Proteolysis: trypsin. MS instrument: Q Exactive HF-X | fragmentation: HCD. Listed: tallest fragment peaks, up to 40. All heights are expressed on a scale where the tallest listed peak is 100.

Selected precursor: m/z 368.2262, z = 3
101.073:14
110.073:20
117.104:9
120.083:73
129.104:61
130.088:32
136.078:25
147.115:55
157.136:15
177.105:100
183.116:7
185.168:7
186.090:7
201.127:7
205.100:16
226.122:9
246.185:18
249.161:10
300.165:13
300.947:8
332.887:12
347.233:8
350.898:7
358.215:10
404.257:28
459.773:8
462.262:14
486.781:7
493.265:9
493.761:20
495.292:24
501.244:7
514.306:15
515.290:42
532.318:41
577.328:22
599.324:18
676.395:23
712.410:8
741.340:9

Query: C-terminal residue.
K, that is, lysine.

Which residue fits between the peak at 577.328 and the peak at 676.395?
That is a gap of 99.067, so it matches valine (V) (residue mass 99.068).

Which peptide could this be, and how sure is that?
LANKVTESIK, confident, 99%

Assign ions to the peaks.
129.10 → y1-H2O
130.09 → y1-NH3
147.12 → y1
157.14 → a2
347.23 → y3
459.77 → y8 2+
486.78 → y9-NH3 2+
495.29 → y9 2+
577.33 → y5
676.40 → y6

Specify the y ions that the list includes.
y1, y3, y5, y6, y8 and y9.

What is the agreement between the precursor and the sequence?
The error is +15.7 ppm relative to the theoretical m/z of 368.2204.

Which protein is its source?
isochorismate synthase (CNY62_10545, A0A291BZK2, Brochothrix thermosphacta), residues 23 to 32; number of other genes with the same peptide: 1.